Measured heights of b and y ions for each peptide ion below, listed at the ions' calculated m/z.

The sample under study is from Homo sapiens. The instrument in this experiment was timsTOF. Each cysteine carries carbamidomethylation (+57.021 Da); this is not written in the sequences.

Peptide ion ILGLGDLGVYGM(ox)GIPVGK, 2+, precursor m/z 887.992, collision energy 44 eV
284.197 999 b3
397.281 686 b4
400.255 797 y4
454.302 272 b5
513.340 353 y5
569.329 949 b6
570.361 646 y6
682.413 757 b7
739.435 434 b8
774.418 575 y8
838.503 484 b9
937.481 565 y9
1001.567 182 b10
1036.550 596 y10
1093.571 383 y11

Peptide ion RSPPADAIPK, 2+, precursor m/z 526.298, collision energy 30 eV
244.140 215 b2
244.166 470 y2
357.250 137 y3
428.287 78 y4
438.246 190 b4
509.283 115 b5
624.310 999 b6
695.347 624 b7
808.431 901 b8
808.456 308 y8
895.488 145 y9

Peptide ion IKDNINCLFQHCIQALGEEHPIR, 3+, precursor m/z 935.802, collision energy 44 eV
385.256 438 y3
471.256 438 b4
584.340 684 b5
692.346 999 b11++
772.361 538 b12++
780.391 423 y13++
780.400 569 y6
828.903 745 b13++
837.421 315 y7
928.451 400 b15++
950.505 254 y8
974.497 92 y16++
1021.543 469 y9
1054.512 330 y17++
1149.601 238 y10
1282.610 369 y21++